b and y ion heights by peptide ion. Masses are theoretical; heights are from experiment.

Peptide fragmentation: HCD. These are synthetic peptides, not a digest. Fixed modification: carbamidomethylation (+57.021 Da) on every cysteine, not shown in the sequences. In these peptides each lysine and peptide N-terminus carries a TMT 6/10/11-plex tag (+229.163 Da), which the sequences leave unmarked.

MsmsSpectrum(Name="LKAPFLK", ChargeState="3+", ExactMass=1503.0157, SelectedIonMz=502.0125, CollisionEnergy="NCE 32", peaks={
    386.278: (100, "b3++"),
    733.481: (72, "y4+"),
    350.760: (46, "b2++"),
    581.392: (41, "y6++"),
    508.339: (40, "b5++"),
    489.360: (35, "y2+"),
    376.276: (29, "y1+"),
    564.881: (23, "b6++"),
    804.518: (18, "y5+"),
    343.254: (17, "b1+"),
    636.428: (15, "y3+"),
    771.549: (9, "b3+"),
    367.244: (8, "y4++"),
    434.805: (7, "b4++"),
    700.512: (6, "b2+"),
    1015.670: (3, "b5+"),
    1128.755: (2, "b6+")
})

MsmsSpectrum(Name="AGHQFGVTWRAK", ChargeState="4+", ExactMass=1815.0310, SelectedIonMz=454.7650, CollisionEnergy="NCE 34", peaks={
    495.288: (100, "b3+"),
    358.229: (67, "b2+"),
    523.819: (59, "y7++"),
    597.353: (53, "y8++"),
    248.147: (37, "b3++"),
    447.313: (23, "y2+"),
    312.177: (22, "b4++"),
    445.774: (18, "y5++"),
    376.276: (17, "y1+"),
    661.383: (16, "y9++"),
    301.207: (14, "b1+"),
    120.081: (13, "imm. F"),
    395.250: (6, "y4++"),
    414.222: (5, "b6++"),
    623.346: (4, "b4+"),
    302.211: (3, "y3++"),
    385.711: (1, "b5++"),
    789.493: (1, "y4+"),
    1046.631: (1, "y7+")
})

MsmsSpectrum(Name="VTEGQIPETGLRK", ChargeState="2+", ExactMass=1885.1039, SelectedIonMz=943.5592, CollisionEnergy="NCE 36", peaks={
    1029.625: (100, "y7+"),
    744.409: (79, "b5+"),
    329.239: (63, "b1+"),
    857.493: (57, "b6+"),
    1327.790: (39, "y10+"),
    1557.880: (39, "y12+"),
    376.276: (36, "y1+"),
    559.329: (32, "b3+"),
    803.530: (31, "y5+"),
    1142.709: (21, "y8+"),
    430.286: (20, "b2+"),
    616.350: (17, "b4+"),
    664.398: (14, "y10++"),
    1456.832: (14, "y11+"),
    515.316: (13, "y7++"),
    755.925: (12, "b12++"),
    1083.588: (12, "b8+"),
    779.444: (11, "y12++"),
    1270.768: (9, "y9+"),
    702.482: (8, "y4+"),
    1510.843: (4, "b12+"),
    932.573: (3, "y6+"),
    532.377: (2, "y2+"),
    571.858: (2, "y8++"),
    1184.636: (2, "b9+"),
    1354.742: (2, "b11+")
})

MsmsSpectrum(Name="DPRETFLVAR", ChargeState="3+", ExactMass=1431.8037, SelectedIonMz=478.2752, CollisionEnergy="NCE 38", peaks={
    544.814: (100, "y9++"),
    345.197: (99, "b1+"),
    175.119: (16, "y1+"),
    835.467: (6, "y7+"),
    605.377: (4, "y5+"),
    706.425: (4, "y6+"),
    458.309: (3, "y4+"),
    488.258: (3, "b6++"),
    496.288: (3, "y8++"),
    246.156: (2, "y2+"),
    594.335: (1, "b8++")
})

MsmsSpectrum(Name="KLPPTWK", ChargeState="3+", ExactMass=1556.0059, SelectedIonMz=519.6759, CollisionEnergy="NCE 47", peaks={
    294.218: (100, "b1++"),
    376.276: (51, "y1+"),
    350.760: (44, "b2++"),
    587.428: (40, "b1+"),
    562.355: (36, "y2+"),
    760.456: (31, "y4+"),
    663.403: (24, "y3+"),
    857.508: (23, "y5+"),
    399.286: (10, "b3++"),
    700.512: (9, "b2+"),
    380.731: (6, "y4++"),
    429.258: (4, "y5++"),
    498.336: (2, "b5++"),
    970.592: (2, "y6+"),
    447.812: (1, "b4++")
})

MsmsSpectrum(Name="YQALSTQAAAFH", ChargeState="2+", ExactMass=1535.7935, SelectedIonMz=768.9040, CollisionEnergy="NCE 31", peaks={
    156.077: (100, "y1+"),
    303.145: (43, "y2+"),
    1234.663: (31, "b10+"),
    1163.626: (26, "b9+"),
    1092.589: (22, "b8+"),
    1021.552: (20, "b7+"),
    893.493: (16, "b6+"),
    374.182: (15, "y3+"),
    705.413: (15, "b4+"),
    1381.731: (15, "b11+"),
    445.219: (8, "y4+"),
    792.445: (7, "b5+"),
    516.257: (6, "y5+"),
    592.329: (6, "b3+"),
    521.292: (4, "b2+"),
    393.234: (3, "b1+")
})

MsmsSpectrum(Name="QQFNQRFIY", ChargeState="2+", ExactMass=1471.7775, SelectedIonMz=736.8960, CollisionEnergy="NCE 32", peaks={
    516.283: (100, "b6++"),
    1115.563: (62, "y8+"),
    358.229: (51, "b1+"),
    486.287: (51, "b2+"),
    747.399: (51, "b4+"),
    646.359: (50, "b8++"),
    589.817: (49, "b7++"),
    633.356: (42, "b3+"),
    875.457: (33, "b5+"),
    987.505: (33, "y7+"),
    840.436: (18, "y6+"),
    598.335: (12, "y4+"),
    726.393: (10, "y5+"),
    295.165: (7, "y2+"),
    182.081: (6, "y1+")
})